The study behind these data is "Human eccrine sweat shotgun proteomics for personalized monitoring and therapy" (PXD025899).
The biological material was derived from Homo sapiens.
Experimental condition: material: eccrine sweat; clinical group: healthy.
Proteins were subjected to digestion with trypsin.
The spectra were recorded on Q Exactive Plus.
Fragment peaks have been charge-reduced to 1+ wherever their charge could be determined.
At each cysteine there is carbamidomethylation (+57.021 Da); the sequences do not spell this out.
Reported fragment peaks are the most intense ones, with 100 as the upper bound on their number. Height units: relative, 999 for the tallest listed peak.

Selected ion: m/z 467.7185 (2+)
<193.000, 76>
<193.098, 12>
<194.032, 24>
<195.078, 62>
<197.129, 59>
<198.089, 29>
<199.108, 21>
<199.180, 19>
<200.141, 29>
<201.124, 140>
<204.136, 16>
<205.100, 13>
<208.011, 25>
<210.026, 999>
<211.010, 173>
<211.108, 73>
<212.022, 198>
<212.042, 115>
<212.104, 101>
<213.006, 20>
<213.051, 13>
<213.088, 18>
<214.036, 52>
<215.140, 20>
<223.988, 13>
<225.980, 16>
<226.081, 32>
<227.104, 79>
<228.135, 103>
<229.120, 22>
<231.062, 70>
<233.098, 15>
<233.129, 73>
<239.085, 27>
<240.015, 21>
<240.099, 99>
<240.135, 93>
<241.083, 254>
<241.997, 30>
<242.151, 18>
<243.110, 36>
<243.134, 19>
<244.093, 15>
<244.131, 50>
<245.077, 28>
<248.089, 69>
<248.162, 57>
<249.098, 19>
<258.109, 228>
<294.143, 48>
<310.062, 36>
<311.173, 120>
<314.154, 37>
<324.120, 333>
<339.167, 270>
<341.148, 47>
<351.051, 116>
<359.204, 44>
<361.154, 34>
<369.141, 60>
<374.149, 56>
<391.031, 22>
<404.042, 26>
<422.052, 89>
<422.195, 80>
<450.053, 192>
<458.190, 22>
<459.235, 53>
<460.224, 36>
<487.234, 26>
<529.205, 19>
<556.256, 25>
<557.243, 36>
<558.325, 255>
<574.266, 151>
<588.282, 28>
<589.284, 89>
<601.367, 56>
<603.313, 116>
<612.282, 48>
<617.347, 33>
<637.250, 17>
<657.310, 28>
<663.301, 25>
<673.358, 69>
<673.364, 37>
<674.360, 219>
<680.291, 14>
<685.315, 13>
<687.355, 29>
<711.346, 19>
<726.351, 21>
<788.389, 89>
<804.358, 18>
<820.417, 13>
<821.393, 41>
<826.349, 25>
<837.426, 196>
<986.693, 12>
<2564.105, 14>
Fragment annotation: 248.089 (y2) | 201.124 (b2) | 460.224 (b4) | 574.266 (b5) | 687.355 (b6) | 231.062 (y2-NH3) | 458.190 (y4-NH3) | 314.154 (b3-H2O) | 556.256 (b5-H2O) | 557.243 (b5-NH3)
Top hit: VTMQNLND
Confidence: 45%
Observed mass: 933.422 Da